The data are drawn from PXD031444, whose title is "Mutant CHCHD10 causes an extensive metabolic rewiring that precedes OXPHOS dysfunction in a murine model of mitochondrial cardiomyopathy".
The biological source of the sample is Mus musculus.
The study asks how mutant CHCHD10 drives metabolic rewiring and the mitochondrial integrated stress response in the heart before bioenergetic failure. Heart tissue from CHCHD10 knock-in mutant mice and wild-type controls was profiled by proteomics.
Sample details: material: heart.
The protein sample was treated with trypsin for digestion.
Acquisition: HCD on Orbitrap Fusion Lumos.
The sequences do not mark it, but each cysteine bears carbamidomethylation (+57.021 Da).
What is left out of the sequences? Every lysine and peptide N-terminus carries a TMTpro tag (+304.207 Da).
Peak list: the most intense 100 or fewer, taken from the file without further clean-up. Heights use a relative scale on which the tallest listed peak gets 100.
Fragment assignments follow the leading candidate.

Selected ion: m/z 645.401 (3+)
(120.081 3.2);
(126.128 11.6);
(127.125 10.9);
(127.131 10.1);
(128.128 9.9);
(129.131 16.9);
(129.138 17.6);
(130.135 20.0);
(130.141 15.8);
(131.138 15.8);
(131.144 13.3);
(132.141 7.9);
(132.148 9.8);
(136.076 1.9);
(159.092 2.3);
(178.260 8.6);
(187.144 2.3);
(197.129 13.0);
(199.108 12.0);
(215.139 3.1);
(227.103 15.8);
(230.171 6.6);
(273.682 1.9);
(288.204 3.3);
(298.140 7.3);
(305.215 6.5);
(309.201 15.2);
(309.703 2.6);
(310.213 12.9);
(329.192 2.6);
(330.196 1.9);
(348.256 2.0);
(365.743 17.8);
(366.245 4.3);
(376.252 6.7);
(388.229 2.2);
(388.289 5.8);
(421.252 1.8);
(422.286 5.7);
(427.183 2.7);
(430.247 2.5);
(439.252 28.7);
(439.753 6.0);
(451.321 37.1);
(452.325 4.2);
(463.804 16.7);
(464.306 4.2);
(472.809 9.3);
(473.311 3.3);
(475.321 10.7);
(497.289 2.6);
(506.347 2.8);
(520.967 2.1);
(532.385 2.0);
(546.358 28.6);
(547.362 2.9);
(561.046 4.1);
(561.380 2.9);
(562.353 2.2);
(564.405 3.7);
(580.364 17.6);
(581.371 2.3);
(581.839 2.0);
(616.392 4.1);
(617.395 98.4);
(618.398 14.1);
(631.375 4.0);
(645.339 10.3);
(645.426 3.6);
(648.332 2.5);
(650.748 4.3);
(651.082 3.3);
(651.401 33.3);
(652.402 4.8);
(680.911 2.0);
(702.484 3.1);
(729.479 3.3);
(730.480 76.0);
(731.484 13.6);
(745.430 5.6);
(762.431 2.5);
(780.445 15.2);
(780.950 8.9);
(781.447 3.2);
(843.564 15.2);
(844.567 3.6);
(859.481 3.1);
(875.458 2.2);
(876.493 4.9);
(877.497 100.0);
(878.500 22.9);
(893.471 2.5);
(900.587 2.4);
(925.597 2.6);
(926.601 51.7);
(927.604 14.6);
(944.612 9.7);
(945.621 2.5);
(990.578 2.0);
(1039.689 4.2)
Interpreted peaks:
451.321	y(1)
580.364	y(2)
651.401	y(3)
780.445	y(4)
877.497	y(5)
439.252	y(5)++
990.578	y(6)
376.252	b(1)
475.321	b(2)
546.358	b(3)
617.395	b(4)
730.480	b(5)
843.564	b(6)
944.612	b(7)
562.353	y(2)-H2O
762.431	y(4)-H2O
859.481	y(5)-H2O
430.247	y(5)-H2O++
926.601	b(7)-H2O
1039.689	b(8)-H2O
348.256	a(1)
702.484	a(5)
187.144	internal-LT-CO
197.129	internal-LT-H2O
199.108	internal-PE-CO
215.139	internal-LT
227.103	internal-PE
298.140	internal-PEA
427.183	internal-PEAE
305.215	tag ion
126.128	reporter
127.125	reporter
127.131	reporter
128.128	reporter
129.131	reporter
129.138	reporter
130.135	reporter
130.141	reporter
131.138	reporter
131.144	reporter
132.141	reporter
132.148	reporter
439.753	y(5)++ 13C
452.325	y(1) 13C
547.362	b(3) 13C
581.371	y(2) 13C
618.398	b(4) 13C
652.402	y(3) 13C
731.484	b(5) 13C
781.447	y(4) 13C
844.567	b(6) 13C
878.500	y(5) 13C
927.604	b(7)-H2O 13C
945.621	b(7) 13C
Best candidate: AVAALLTIPEAEK
Confidence: very high
Competing matches: none found
Formula: C76[13C]14H154N16[15N]4O25
Backbone bonds with an ion: 12 of 12
Source protein: Cullin-associated NEDD8-dissociated protein 1 (Cand1, Q6ZQ38)
Precursor neutral mass: 1933.181 Da
Order not fixed by the main ion series: none